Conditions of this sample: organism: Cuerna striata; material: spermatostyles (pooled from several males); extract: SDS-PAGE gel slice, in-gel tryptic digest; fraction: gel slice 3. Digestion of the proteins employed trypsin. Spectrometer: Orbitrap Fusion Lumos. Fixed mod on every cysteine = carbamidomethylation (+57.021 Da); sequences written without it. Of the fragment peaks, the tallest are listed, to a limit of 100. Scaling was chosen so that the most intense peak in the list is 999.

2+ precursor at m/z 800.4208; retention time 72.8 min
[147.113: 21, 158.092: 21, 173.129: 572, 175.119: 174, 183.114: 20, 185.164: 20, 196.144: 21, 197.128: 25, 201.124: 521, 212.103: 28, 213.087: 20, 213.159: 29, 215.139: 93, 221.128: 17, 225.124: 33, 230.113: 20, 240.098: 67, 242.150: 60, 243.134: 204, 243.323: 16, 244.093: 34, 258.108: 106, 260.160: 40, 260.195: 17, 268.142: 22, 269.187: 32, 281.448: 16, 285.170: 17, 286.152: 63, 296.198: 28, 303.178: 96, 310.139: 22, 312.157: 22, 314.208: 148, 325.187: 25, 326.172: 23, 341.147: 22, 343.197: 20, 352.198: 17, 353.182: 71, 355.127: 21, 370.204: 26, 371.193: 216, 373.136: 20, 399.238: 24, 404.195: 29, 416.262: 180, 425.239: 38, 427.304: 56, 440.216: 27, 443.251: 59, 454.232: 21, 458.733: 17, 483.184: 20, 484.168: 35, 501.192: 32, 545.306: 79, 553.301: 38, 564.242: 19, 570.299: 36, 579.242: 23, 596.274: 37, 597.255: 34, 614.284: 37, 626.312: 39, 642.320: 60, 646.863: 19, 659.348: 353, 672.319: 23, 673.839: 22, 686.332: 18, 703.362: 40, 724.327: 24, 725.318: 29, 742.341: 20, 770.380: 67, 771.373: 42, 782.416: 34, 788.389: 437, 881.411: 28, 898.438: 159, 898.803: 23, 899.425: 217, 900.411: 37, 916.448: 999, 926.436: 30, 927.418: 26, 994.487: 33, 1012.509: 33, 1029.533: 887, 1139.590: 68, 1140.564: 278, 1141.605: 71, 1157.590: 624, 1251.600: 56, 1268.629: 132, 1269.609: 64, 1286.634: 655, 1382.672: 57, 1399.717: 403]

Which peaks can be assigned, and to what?
y1 at 175.119, y2 at 303.178, y3 at 416.262, y4 at 545.306, y5 at 659.348, y6 at 788.389, y7 at 916.448, y7(2+) at 458.733, y8 at 1029.533, y9 at 1157.590, y10 at 1286.634, y11 at 1399.717, b2 at 201.124, b3 at 314.208, b4 at 443.251, y1-NH3 at 158.092, y2-H2O at 285.170, y2-NH3 at 286.152, y3-NH3 at 399.238, y5-NH3 at 642.320, y6-H2O at 770.380, y7-H2O at 898.438, y7-NH3 at 899.425, y8-NH3 at 1012.509, y9-H2O at 1139.590, y9-NH3 at 1140.564, y9-H2O(2+) at 570.299, y10-H2O at 1268.629, y10-NH3 at 1269.609, b2-H2O at 183.114, b3-H2O at 296.198, b4-H2O at 425.239, b5-H2O at 553.301, a2 at 173.129, int VL-CO at 185.164, int VL at 213.159, int LE-CO at 215.139, int LE-H2O at 225.124, int EQ-CO at 230.113, int EQ-H2O at 240.098, int QI at 242.150, int LE at 243.134, int EN at 244.093, int EQ at 258.108, int LEQ-H2O at 353.182, int ENE-H2O at 355.127, int LEQ at 371.193, int ENE at 373.136, int QENE at 501.192

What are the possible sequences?
TVLEQIQENELQR
Estimated probability: 99%

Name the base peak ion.
mz=916.448; ion=y7; description=the last 7 residues (QENELQR), charge 1+